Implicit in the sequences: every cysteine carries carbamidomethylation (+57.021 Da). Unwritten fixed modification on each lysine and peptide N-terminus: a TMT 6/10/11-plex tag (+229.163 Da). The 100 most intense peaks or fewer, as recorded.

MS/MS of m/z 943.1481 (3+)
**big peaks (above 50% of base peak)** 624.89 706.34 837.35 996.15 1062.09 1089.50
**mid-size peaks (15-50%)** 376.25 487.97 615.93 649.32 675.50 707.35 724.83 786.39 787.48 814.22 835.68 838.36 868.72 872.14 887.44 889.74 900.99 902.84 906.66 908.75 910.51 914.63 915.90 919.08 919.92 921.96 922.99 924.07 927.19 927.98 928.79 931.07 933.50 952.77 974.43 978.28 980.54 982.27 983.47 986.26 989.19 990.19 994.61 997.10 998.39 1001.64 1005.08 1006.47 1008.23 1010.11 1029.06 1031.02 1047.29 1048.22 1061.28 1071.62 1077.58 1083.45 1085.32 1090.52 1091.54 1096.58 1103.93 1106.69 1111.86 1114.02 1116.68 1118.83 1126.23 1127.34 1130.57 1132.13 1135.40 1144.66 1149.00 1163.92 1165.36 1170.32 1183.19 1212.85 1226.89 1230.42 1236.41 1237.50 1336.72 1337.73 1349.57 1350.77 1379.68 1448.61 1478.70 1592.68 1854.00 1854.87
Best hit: LQTTLTCNSMVLFDHMGCLK (prob. 0.99)
Modified residues: only the fixed ones
Calculated mass: 2826.4306 Da
Share of listed intensity explained: 36%
Source protein: DNA topoisomerase 2-beta (TOP2B, Q02880)
Position in protein: 1012-1031
Organism: Homo sapiens
Neutral mass: 2826.422 Da
Ions assigned:
y1	376.25
y6++	487.97
b9++	624.89
y3	649.32
y4	706.34
y4 isotope	707.35
y10++	724.83
b5	786.39
b5 isotope	787.48
y5	837.35
y5 isotope	838.36
b6	887.44
y6	974.43
b15++	996.15
b16++	1061.28
y7	1089.50
y7 isotope	1090.52
b19++	1226.89
y8	1236.41
y8 isotope	1237.50
y9	1349.57
b10	1379.68
y10	1448.61
b11	1478.70
b14	1854.00
b14 isotope	1854.87

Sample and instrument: Sample source (organism): Homo sapiens. Enzyme used for proteolysis: trypsin. Spectra from Orbitrap Fusion, fragmentation method CID. Expect fragment mass errors of up to 0.5 m/z.